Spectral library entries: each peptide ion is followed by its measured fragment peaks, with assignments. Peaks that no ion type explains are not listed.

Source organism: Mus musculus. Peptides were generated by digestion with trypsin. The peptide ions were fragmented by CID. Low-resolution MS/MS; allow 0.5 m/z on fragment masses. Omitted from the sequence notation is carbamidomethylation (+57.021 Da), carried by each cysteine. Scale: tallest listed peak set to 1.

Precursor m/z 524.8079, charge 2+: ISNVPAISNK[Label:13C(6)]
173.11|0.023 = a2
201.15|0.066 = b2
297.18|0.043 = b3-18
315.09|0.100 = b3
354.19|0.107 = y3
386.21|0.281 = a4
414.23|0.475 = b4
424.90|0.024 = y8(2+)
515.85|0.089 = parent-18(2+)
635.37|1.000 = y6
636.35|0.325 = y6 13C
678.40|0.031 = b7-17
695.38|0.086 = b7
696.41|0.046 = b7 13C
734.42|0.067 = y7
848.40|0.188 = y8
849.33|0.059 = y8 13C
935.47|0.034 = y9
Certainty: near certain, 99%

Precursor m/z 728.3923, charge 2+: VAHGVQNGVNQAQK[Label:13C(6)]
308.26|0.148 = b3
464.27|0.211 = b5
592.32|0.154 = b6
594.35|0.263 = y5
643.53|1.000 = y12(2+)
693.28|0.123 = y6
706.24|0.121 = b7
719.68|0.164 = parent-18(2+)
750.42|0.171 = y7
862.44|0.227 = b9
864.38|0.167 = y8
975.49|0.254 = y9-17
992.53|0.181 = y9
993.52|0.135 = y9 13C
1148.69|0.401 = y11
1149.67|0.181 = y11 13C
Certainty: near certain, 99%

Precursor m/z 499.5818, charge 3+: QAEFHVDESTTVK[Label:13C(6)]
312.11|0.046 = b3-17
454.37|0.300 = y4
455.31|0.044 = y4 13C
458.13|0.049 = b4-18
493.78|0.556 = parent-18(3+)
541.13|0.079 = y5
584.87|0.110 = y10(2+)
596.26|0.036 = b5-17
640.34|0.081 = y11-18(2+)
649.32|0.038 = y11(2+)
670.32|0.202 = y6
785.33|1.000 = y7
786.33|0.073 = y7 13C
Certainty: near certain, 99%

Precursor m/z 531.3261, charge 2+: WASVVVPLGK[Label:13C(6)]
230.16|0.180 = a2
258.07|0.412 = b2
327.08|0.042 = b3-18
345.21|0.167 = b3
393.87|0.146 = y8-18(2+)
416.27|0.035 = a4
420.24|0.246 = y4
421.22|0.047 = y4 13C
426.11|0.260 = b4-18
444.18|0.080 = b4
519.33|0.231 = y5
520.33|0.047 = y5 13C
522.66|0.841 = parent-18(2+)
525.18|0.052 = b5-18
543.27|0.052 = b5
618.42|0.585 = y6
619.36|0.160 = y6 13C
624.29|0.066 = b6-18
642.35|0.049 = b6
717.47|0.227 = y7
718.55|0.072 = y7 13C
786.51|0.043 = y8-18
804.48|1.000 = y8
805.57|0.359 = y8 13C
875.62|0.049 = y9
Certainty: near certain, 99%

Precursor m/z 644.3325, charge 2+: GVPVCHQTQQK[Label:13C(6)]
468.15|0.023 = y7(2+)
510.41|0.062 = y4
513.16|0.024 = b5
566.48|1.000 = y9(2+)
621.39|0.034 = y5-17
622.27|0.016 = y5-17 13C
775.49|0.062 = y6
776.48|0.026 = y6 13C
935.41|0.053 = y7
936.37|0.021 = y7 13C
1131.66|0.026 = y9
Certainty: near certain, 99%

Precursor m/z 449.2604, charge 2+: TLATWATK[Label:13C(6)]
187.13|0.465 = a2
215.12|0.361 = b2
256.12|0.056 = y4(2+)
286.21|0.057 = b3
369.23|0.041 = b4-18
511.23|0.028 = y4
612.32|0.115 = y5
683.35|1.000 = y6
684.40|0.245 = y6 13C
Certainty: very likely, 95%